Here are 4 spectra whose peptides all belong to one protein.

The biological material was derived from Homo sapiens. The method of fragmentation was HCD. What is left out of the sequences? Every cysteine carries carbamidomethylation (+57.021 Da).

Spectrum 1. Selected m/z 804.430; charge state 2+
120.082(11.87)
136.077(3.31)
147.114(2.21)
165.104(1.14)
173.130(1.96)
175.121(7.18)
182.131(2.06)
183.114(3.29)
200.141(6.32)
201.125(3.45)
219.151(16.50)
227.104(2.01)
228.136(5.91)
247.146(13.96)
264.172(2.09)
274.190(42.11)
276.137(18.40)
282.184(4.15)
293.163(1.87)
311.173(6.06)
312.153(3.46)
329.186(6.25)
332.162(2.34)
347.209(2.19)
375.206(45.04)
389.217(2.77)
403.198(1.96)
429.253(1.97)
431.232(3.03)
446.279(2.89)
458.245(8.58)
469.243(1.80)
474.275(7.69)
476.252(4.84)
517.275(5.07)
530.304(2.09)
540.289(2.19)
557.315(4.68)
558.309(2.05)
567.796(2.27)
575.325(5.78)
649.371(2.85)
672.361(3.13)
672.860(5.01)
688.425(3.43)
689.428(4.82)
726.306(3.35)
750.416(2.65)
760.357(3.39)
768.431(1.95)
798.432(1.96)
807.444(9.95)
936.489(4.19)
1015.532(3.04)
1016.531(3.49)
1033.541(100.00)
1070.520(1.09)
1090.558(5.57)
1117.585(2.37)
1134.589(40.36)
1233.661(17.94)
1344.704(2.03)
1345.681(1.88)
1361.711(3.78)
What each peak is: 175.121 (y(1) +R); 274.190 (y(2) +V); 389.217 (y(3) +D); 649.371 (y(5) +FI); 750.416 (y(6) +T); 807.444 (y(7) +G); 936.489 (y(8) +E); 1033.541 (y(9) +P); 517.275 (y(9) 2+); 1134.589 (y(10) +T); 567.796 (y(10) 2+); 1233.661 (y(11) +V); 1361.711 (y(12) +Q); 247.146 (b(2) +VF); 375.206 (b(3) +Q); 474.275 (b(4) +V); 575.325 (b(5) +T); 1015.532 (y(9)-H2O); 672.361 (y(12)-H2O 2+); 557.315 (b(5)-H2O); 219.151 (a(2)); 347.209 (a(3)); 446.279 (a(4)); 173.130 (internal VT-CO); 183.114 (internal VT-H2O); 200.141 (internal QV-CO); 201.125 (internal VT); 227.104 (internal PE); 228.136 (internal QV); 276.137 (internal FQ); 311.173 (internal QVT-H2O); 329.186 (internal QVT); 476.252 (internal FQVT); 120.082 (Imm-F); 672.860 (y(12)-H2O 2+ iso1); 1016.531 (y(9)-H2O iso1)
Interpretation: VFQVTPEGTFIDVR [99%]

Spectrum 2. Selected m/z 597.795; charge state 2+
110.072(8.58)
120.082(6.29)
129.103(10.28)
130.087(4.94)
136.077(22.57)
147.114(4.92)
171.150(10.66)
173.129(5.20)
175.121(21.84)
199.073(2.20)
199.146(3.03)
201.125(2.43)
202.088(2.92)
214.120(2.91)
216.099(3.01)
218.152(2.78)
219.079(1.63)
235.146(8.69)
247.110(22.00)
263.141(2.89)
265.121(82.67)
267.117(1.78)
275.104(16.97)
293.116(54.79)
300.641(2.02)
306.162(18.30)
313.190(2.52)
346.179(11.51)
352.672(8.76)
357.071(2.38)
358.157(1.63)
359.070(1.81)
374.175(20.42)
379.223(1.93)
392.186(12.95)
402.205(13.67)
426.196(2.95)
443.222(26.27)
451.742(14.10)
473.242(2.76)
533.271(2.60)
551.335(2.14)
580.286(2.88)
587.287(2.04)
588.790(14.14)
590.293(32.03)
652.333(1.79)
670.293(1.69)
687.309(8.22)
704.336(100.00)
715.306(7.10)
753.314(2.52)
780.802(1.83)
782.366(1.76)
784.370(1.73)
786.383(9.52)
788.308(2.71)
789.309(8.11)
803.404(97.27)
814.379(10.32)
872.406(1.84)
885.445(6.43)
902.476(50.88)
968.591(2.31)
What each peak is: 175.121 (y(1) +R); 306.162 (y(2) +M); 443.222 (y(3) +H); 590.293 (y(4) +F); 704.336 (y(5) +N); 352.672 (y(5) 2+); 803.404 (y(6) +V); 402.205 (y(6) 2+); 902.476 (y(7) +V); 451.742 (y(7) 2+); 533.271 (y(8) 2+ +Y); 293.116 (b(2) +EY); 392.186 (b(3) +V); 426.196 (y(3)-NH3); 687.309 (y(5)-NH3); 786.383 (y(6)-NH3); 885.445 (y(7)-NH3); 275.104 (b(2)-H2O); 374.175 (b(3)-H2O); 473.242 (b(4)-H2O); 587.287 (b(5)-H2O); 872.406 (b(7)-NH3); 265.121 (a(2)); 588.790 (prec-H2O 2+); 171.150 (internal VV-CO); 199.146 (internal VV); 214.120 (internal VN); 235.146 (internal YV-CO); 263.141 (internal YV); 313.190 (internal VVN); 110.072 (Imm-H); 120.082 (Imm-F); 136.077 (Imm-Y)
Interpretation: EYVVNFHMR [99%]

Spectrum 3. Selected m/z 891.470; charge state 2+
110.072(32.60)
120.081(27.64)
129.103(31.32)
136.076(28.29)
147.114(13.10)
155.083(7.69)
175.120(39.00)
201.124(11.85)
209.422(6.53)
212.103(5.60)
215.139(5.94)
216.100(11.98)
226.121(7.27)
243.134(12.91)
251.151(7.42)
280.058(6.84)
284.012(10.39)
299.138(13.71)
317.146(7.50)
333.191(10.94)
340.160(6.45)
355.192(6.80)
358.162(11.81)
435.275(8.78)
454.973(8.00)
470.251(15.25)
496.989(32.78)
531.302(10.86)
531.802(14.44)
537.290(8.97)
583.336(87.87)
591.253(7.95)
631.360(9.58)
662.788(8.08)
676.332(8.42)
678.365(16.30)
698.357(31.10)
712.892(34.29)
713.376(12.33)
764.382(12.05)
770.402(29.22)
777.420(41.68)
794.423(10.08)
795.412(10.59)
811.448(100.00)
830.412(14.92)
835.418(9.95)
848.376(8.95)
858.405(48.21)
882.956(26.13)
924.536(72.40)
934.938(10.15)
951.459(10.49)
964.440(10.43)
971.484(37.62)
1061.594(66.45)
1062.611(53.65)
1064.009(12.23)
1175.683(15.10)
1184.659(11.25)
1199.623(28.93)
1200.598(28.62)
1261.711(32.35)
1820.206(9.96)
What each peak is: 175.120 (y(1) +R); 333.191 (y(3) +TG); 470.251 (y(4) +H); 583.336 (y(5) +L); 698.357 (y(6) +D); 811.448 (y(7) +I); 924.536 (y(8) +I); 1061.594 (y(9) +H); 531.302 (y(9) 2+); 1261.711 (y(11) +SL); 631.360 (y(11) 2+); 712.892 (y(12) 2+ +Y); 770.402 (y(13) 2+ +D); 243.134 (b(2) +LE); 358.162 (b(3) +D); 858.405 (b(7)); 971.484 (b(8) +I); 794.423 (y(7)-NH3); 795.412 (b(14)-H2O 2+); 215.139 (a(2)); 830.412 (a(7)); 882.956 (prec-NH3 2+); 201.124 (internal SL); 251.151 (internal LH); 110.072 (Imm-H); 136.076 (Imm-Y); 531.802 (y(9) 2+ iso1)
Interpretation: LEDYSLHIIDLHTGR [99%]

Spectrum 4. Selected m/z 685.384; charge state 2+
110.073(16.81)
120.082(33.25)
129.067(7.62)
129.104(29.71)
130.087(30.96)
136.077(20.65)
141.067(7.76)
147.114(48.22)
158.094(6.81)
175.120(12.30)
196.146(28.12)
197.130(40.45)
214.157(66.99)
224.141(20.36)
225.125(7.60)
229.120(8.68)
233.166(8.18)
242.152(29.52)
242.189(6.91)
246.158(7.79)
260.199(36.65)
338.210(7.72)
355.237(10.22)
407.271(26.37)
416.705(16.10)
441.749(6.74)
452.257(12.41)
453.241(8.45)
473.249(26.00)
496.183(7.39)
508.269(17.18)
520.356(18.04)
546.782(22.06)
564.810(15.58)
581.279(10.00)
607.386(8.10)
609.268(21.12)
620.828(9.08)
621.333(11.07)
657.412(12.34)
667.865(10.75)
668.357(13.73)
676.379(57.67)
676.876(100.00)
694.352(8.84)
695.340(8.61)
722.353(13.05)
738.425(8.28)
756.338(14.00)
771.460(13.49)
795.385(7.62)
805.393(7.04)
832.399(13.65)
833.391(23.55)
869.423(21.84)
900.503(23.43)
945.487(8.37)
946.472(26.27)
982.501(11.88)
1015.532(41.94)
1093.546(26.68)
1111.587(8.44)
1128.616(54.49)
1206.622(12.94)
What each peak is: 147.114 (y(1) +K); 260.199 (y(2) +I); 407.271 (y(3) +F); 520.356 (y(4) +L); 657.412 (y(5) +H); 771.460 (y(6) +N); 900.503 (y(7) +E); 1015.532 (y(8) +D); 508.269 (y(8) 2+); 1128.616 (y(9) +L); 564.810 (y(9) 2+); 242.152 (b(2) +QL); 355.237 (b(3) +L); 129.104 (y(1)-H2O); 130.087 (y(1)-NH3); 242.189 (y(2)-H2O); 441.749 (y(7)-H2O 2+); 1111.587 (y(9)-NH3); 224.141 (b(2)-H2O); 225.125 (b(2)-NH3); 338.210 (b(3)-NH3); 452.257 (b(4)-H2O); 453.241 (b(4)-NH3); 695.340 (b(6)-H2O); 832.399 (b(7)-H2O); 833.391 (b(7)-NH3); 416.705 (b(7)-H2O 2+); 945.487 (b(8)-H2O); 946.472 (b(8)-NH3); 473.249 (b(8)-H2O 2+); 1093.546 (b(9)-NH3); 546.782 (b(9)-H2O 2+); 1206.622 (b(10)-NH3); 214.157 (a(2)); 676.379 (prec-H2O 2+); 676.876 (prec-NH3 2+); 229.120 (internal LD); 496.183 (internal DENH); 110.073 (Imm-H); 120.082 (Imm-F)
Interpretation: QLLDENHLFIK [99%]

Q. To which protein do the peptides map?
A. DET1 homolog (DET1, Q7L5Y6).

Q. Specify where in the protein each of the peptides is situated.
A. LEDYSLHIIDLHTGR (188-202), VFQVTPEGTFIDVR (241-254), QLLDENHLFIK (335-345), EYVVNFHMR (538-546).

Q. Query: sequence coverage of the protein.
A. The peptides cover 49 of the 550 residues, i.e. 9%.